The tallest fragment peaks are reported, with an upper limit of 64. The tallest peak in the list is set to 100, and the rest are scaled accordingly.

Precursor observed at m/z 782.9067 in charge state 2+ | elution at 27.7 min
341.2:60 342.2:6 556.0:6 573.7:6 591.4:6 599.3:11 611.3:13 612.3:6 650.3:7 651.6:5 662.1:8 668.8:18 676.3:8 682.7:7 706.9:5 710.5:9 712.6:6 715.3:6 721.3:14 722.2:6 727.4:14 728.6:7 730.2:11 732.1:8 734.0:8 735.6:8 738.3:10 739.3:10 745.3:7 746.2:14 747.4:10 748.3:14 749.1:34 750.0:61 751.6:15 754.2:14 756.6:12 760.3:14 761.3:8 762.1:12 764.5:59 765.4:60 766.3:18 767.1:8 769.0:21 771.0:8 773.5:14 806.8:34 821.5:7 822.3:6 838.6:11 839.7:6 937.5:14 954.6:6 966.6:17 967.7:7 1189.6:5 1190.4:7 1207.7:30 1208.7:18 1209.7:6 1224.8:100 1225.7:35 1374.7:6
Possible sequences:
- DIQNQQQVQAAPPK | 99%
Modified residues: none
Molecular formula: C66H109N21O23
Monoisotopic mass: 1563.8005 Da
Explained intensity: 36%
Source protein: Zinc-ribbon domain-containing protein (SAMN02745229_02999, A0A1M6AQR2)
Order not shown by the fragments: D1-I2, Q3-Q5, Q9-A11, P12-K14
Ion assignments: y3 (341.2) | b5 (599.3) | y6 (611.3) | y6 isotope (612.3) | y12++ (668.8) | y7 (710.5) | b6 (727.4) | y8-NH3 (821.5) | y8 (838.6) | y8 isotope (839.7) | b8-NH3 (937.5) | b8 (954.6) | y9 (966.6) | y9 isotope (967.7) | b11-NH3 (1207.7) | b11 (1224.8) | b11 isotope (1225.7)

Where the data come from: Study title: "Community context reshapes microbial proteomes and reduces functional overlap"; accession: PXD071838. Pellets sonicated, supernatant proteins enriched with StrataClean beads; SDS-PAGE lanes cut and in-gel digested (pairwise pellets: S-Trap plus basic pH RP fractionation). C18 nanoLC 100 min gradient, CID on LTQ Orbitrap, Orbitrap Velos Pro or Orbitrap Elite. Digestion was done with trypsin. Frag. method: CID. Fragments were measured at unit resolution, so match them within 0.5 m/z.